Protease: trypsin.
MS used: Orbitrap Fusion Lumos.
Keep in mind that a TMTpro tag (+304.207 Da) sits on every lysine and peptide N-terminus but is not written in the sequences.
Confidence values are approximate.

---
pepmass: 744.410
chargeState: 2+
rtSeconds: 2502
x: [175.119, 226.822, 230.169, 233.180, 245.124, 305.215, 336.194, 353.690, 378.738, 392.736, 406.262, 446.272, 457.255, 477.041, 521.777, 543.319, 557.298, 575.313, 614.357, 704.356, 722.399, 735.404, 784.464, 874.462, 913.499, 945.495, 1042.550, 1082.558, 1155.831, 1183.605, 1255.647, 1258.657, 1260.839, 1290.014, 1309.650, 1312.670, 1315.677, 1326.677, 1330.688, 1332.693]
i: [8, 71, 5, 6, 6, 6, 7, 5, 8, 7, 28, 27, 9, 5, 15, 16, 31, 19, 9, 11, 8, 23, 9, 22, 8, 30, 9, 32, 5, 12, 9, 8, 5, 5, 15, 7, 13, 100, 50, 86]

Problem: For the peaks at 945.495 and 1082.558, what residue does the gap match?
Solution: The gap is 137.063, which matches histidine (H), residue mass 137.059.

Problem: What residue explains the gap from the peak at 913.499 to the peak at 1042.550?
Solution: Subtraction gives 129.051, which matches the residue mass of glutamine (Q) with deamidation (129.043).

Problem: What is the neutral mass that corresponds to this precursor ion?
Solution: The value is 1486.805 Da, the product of (m/z − 1.00728) and 2.

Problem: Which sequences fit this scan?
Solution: THAGIEQ(+0.98)AISR (prob. 99%)

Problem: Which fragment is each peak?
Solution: y1 at 175.119 | y4 at 446.272 | y5 at 575.313 | y6 at 704.356 | y8 at 874.462 | y9 at 945.495 | y10 at 1082.558 | b1 at 406.262 | b2 at 543.319 | b3 at 614.357 | b5 at 784.464 | b5²⁺ at 392.736 | b6 at 913.499 | b6²⁺ at 457.255 | b7 at 1042.550 | b7²⁺ at 521.777 | b8²⁺ at 557.298 | y2-NH3 at 245.124 | p-H2O²⁺ at 735.404 | whole tag at 305.215

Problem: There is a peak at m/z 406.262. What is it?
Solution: m/z: 406.262 | Ion: b1 | Description: the first residue (T), charge 1+